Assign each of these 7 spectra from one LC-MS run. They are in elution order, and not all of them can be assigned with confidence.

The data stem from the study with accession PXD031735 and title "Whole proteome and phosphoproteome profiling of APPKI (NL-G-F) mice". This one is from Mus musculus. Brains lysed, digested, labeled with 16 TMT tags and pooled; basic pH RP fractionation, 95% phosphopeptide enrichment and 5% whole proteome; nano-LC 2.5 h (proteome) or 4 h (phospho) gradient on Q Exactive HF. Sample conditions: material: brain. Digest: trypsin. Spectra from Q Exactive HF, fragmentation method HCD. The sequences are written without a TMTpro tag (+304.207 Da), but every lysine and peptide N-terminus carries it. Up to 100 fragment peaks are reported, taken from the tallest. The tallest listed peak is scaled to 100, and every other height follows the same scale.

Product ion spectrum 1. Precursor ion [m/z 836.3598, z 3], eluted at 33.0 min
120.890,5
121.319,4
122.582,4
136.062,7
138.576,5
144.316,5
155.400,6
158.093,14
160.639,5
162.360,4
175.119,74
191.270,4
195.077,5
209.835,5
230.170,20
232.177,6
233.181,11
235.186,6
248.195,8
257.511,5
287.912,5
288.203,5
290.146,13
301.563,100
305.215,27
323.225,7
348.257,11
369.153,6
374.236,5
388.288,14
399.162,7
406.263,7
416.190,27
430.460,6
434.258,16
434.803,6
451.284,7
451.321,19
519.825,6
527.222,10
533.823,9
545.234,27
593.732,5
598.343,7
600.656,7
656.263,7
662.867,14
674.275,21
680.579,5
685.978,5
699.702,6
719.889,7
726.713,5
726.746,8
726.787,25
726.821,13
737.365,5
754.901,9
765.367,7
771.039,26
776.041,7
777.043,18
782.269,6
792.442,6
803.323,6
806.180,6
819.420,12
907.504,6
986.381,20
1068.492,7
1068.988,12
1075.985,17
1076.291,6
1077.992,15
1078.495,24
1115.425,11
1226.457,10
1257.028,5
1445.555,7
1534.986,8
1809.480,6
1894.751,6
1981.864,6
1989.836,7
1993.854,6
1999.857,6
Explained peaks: 175.119 y1; 290.146 y2; 434.258 b1; 533.823 b4++; 598.343 b5++; 662.867 b6++; 719.889 b8++; 158.093 y1-NH3; 416.190 y4-H3PO4; 545.234 y5-H3PO4; 674.275 y6-H3PO4; 803.323 y7-H3PO4; 406.263 a1; 305.215 tag ion
Putative peptide: EKAEEEGGS(+79.97)EEEGS(+79.97)DR isolated at M+1 - 99%
PTMs: phosphorylation on S9 and phosphorylation on S14
Bond coverage: 7 of 15
Protein: Neurofilament medium polypeptide (Nefm, P08553)
Measured neutral mass: 2506.058 Da (M+1 peak)

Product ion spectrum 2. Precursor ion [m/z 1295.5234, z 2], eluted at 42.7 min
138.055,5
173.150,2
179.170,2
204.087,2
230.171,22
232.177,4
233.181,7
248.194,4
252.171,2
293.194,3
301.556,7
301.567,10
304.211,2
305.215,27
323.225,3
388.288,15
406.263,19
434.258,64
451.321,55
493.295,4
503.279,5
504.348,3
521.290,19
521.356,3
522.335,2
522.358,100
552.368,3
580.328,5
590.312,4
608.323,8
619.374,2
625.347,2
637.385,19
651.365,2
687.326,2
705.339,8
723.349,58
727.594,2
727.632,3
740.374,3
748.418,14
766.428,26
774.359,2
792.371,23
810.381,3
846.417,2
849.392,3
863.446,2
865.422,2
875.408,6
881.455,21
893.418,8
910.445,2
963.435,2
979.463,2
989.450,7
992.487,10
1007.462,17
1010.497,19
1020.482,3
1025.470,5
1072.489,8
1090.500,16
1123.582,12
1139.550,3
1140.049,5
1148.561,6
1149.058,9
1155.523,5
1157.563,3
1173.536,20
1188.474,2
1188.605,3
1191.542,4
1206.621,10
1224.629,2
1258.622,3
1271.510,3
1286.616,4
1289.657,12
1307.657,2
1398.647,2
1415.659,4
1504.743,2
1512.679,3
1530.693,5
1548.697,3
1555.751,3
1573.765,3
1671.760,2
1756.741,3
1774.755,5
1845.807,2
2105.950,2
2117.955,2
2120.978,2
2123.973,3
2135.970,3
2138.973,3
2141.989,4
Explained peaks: 451.321 y1; 522.358 y2; 637.385 y3; 766.428 y4; 881.455 y5; 1010.497 y6; 1123.582 y7; 434.258 b1; 521.290 b2; 608.323 b3; 723.349 b4; 810.381 b5; 504.348 y2-H2O; 619.374 y3-H2O; 748.418 y4-H2O; 863.446 y5-H2O; 992.487 y6-H2O; 1206.621 y8-H3PO4; 503.279 b2-H2O; 590.312 b3-H2O; 705.339 b4-H2O; 792.371 b5-H2O; 893.418 b6-H3PO4; 1007.462 b7-H3PO4; 1188.474 b8-H3PO4; 406.263 a1; 493.295 a2; 580.328 a3; 305.215 tag ion
Putative peptide: ESSDST(+79.97)NT(+79.97)T(+79.97)IEDEDAK - 90%
PTMs: phosphorylation on T6, phosphorylation on T8 and phosphorylation on T9
Bond coverage: 12 of 15
Protein: Calcium/calmodulin-dependent protein kinase type II subunit beta (Camk2b, P28652)
Measured neutral mass: 2589.032 Da

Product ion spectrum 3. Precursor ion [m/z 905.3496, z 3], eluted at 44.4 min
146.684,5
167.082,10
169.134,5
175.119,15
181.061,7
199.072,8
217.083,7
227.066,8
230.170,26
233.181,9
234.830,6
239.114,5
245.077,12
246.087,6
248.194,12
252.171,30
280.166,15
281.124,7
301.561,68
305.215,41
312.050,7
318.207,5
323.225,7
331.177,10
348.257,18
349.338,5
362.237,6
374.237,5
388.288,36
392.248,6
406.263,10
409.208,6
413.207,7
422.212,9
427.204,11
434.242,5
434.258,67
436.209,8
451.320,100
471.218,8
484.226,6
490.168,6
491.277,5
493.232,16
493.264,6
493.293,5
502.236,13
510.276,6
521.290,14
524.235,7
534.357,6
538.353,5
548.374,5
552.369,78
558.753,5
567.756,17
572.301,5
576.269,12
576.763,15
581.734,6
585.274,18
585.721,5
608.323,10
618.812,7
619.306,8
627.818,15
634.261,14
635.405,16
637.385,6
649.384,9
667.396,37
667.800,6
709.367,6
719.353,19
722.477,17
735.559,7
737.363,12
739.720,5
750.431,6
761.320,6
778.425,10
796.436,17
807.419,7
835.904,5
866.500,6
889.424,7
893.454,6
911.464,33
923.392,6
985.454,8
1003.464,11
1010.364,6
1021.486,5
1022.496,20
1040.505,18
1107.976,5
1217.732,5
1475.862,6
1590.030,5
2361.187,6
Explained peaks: 451.320 y1; 552.369 y2; 667.396 y3; 796.436 y4; 911.464 y5; 1040.505 y6; 667.800 y8++; 434.258 b1; 521.290 b2; 608.323 b3; 737.363 b4; 534.357 y2-H2O; 649.384 y3-H2O; 778.425 y4-H2O; 893.454 y5-H2O; 1022.496 y6-H2O; 618.812 y8-H3PO4++; 719.353 b4-H2O; 406.263 a1; 493.293 a2; 709.367 a4; 305.215 tag ion
Putative peptide: ESSES(+79.97)T(+79.97)NT(+79.97)T(+79.97)IEDEDTK - 95%
PTMs: phosphorylation on S5, phosphorylation on T6, phosphorylation on T8 and phosphorylation on T9
Bond coverage: 11 of 15
Protein: Calcium/calmodulin-dependent protein kinase type II subunit alpha (Camk2a, P11798)
Measured neutral mass: 2713.027 Da

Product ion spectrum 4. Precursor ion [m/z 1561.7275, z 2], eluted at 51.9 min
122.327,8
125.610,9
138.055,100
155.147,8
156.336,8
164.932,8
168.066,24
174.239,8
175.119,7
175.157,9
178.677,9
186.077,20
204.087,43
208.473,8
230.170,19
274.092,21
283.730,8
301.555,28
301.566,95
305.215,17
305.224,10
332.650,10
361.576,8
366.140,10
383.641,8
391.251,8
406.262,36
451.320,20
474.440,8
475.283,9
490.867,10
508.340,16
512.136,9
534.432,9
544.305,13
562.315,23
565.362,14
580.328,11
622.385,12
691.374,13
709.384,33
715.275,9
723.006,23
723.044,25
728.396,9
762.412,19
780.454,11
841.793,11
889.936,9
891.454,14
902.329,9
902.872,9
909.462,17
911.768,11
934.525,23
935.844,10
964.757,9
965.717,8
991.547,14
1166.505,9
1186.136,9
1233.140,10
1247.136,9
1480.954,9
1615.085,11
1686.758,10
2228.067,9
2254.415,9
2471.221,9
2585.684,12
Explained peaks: 451.320 y1; 508.340 y2; 565.362 y3; 622.385 y4; 780.454 y6; 934.525 y8; 991.547 y9; 406.262 b1; 475.283 b2-H2O; 562.315 b3-H3PO4; 709.384 b4-H3PO4; 909.462 b6-H3PO4; 305.215 tag ion
Putative peptide: TSS(+79.97)FAEPGGGGGGGGGGPGGSASGPGGTGGGK isolated at M+1 - 45%; TS(+79.97)SFAEPGGGGGGGGGGPGGSASGPGGTGGGK isolated at M+1 - 30%
The doubt is over which residue is modified.
Measured neutral mass: 3121.440 Da (M+1 peak)

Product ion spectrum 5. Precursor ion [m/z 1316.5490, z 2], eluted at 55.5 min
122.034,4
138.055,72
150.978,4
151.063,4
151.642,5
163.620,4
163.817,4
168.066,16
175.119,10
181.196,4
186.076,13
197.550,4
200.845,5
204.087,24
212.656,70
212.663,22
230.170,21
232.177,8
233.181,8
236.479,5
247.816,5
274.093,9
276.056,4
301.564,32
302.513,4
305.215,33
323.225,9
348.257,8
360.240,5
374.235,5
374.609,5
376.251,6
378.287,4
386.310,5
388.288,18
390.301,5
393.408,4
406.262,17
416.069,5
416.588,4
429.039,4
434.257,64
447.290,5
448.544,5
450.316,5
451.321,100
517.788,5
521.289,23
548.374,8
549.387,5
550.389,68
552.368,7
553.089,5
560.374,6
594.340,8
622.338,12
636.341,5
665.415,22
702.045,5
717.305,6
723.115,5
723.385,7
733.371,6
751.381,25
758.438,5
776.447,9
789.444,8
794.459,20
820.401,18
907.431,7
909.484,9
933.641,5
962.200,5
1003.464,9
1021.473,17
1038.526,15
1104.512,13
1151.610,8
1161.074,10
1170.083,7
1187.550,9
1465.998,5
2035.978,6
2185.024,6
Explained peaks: 451.321 y1; 550.389 y2; 665.415 y3; 794.459 y4; 909.484 y5; 1038.526 y6; 1151.610 y7; 434.257 b1; 521.289 b2; 622.338 b3; 751.381 b4; 776.447 y4-H2O; 733.371 b4-H2O; 820.401 b5-H3PO4; 907.431 b6-H3PO4; 1021.473 b7-H3PO4; 406.262 a1; 594.340 a3; 723.385 a4; 305.215 tag ion
Putative peptide: ESTES(+79.97)SNT(+79.97)T(+79.97)IEDEDVK - 55%; ESTESS(+79.97)NT(+79.97)T(+79.97)IEDEDVK - 40%
The doubt is over which residue is modified.
Protein: Calcium/calmodulin-dependent protein kinase type II subunit delta (Camk2d, Q6PHZ2)
Measured neutral mass: 2631.083 Da

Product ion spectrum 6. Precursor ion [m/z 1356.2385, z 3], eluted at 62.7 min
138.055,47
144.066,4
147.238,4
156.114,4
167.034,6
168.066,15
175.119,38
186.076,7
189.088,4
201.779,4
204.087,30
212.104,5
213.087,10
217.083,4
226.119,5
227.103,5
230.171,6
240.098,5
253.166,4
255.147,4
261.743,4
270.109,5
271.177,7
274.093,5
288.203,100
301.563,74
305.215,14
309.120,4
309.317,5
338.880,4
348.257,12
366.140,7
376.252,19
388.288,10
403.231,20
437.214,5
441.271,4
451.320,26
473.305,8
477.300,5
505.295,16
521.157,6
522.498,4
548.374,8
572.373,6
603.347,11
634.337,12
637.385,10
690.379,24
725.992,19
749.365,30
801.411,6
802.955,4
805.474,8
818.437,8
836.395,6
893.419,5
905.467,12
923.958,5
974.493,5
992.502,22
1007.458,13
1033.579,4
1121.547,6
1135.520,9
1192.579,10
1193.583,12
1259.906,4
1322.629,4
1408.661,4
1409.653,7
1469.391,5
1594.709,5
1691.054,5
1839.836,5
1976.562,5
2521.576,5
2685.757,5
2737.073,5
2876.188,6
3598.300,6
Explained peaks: 175.119 y1; 288.203 y2; 403.231 y3; 603.347 y5; 690.379 y6; 818.437 y7; 905.467 y8; 992.502 y9; 1121.547 y10; 1192.579 y11; 1408.661 y13; 376.252 b1; 505.295 b2; 634.337 b3; 749.365 b4; 836.395 b5; 893.419 b6; 1007.458 b7; 1135.520 b8; 271.177 y2-NH3; 801.411 y7-NH3; 974.493 y9-H2O; 348.257 a1; 477.300 a2; 189.088 SE-CO internal; 213.087 PD internal; 217.083 SE internal; 270.109 PDG internal; 305.215 tag ion; 1193.583 y11 isotope; 1409.653 y13 isotope
Putative peptide: AEEDSGNQN(+0.98)S(+79.97)EQIPDGGGGGGGGSDSEAESSQSSLDLR isolated at M+1 - 40%; AEEDSGNQNS(+79.97)EQIPDGGGGGGGGSDSEAESSQSSLDLR isolated at M+2 - 25%; AEEDSGNQNS(+79.97)EQ(+0.98)IPDGGGGGGGGSDSEAESSQSSLDLR isolated at M+1 - 15%; AEEDSGNQNSEQIPDGGGGGGGGS(+79.97)DSEAESSQSSLDLR isolated at M+2 - 10%
Protein: E3 ubiquitin-protein ligase HECW1 (Hecw1, Q8K4P8)
Measured neutral mass: 4065.694 Da (M+1 peak)

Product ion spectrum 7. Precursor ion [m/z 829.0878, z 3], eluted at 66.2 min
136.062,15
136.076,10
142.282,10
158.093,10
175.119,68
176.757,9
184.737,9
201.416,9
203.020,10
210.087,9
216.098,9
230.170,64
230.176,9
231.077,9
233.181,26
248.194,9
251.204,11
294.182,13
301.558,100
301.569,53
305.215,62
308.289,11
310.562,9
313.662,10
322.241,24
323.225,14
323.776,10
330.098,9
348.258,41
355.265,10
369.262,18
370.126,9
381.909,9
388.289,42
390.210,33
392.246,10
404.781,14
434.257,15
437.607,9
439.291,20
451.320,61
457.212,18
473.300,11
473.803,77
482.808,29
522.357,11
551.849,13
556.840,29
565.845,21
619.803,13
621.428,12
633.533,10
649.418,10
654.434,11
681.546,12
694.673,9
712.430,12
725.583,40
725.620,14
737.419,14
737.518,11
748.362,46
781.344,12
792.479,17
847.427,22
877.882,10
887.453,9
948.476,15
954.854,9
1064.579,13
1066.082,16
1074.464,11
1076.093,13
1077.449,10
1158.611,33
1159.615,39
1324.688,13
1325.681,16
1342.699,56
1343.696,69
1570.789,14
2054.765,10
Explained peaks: 175.119 y1; 390.210 y3; 748.362 y7; 847.427 y8; 948.476 y9; 1158.611 y11; 737.518 b1; 369.262 b1++; 404.781 b2++; 158.093 y1-NH3; 1324.688 y13-H3PO4; 439.291 b3-H3PO4++; 482.808 b4-H3PO4++; 305.215 tag ion; 1159.615 y11 isotope; 1325.681 y13-H3PO4 isotope
Putative peptide: KAS(+79.97)SPS(+79.97)PLTVGTAESQR isolated at M+1 - 60%; KAS(+79.97)S(+79.97)PSPLTVGTAESQR isolated at M+1 - 20%; KASS(+79.97)PS(+79.97)PLTVGTAESQR isolated at M+1 - 15%
The doubt is over which residue is modified.
Protein: mRNA-decapping enzyme 1A (Dcp1a, Q91YD3)
Measured neutral mass: 2484.242 Da (M+1 peak)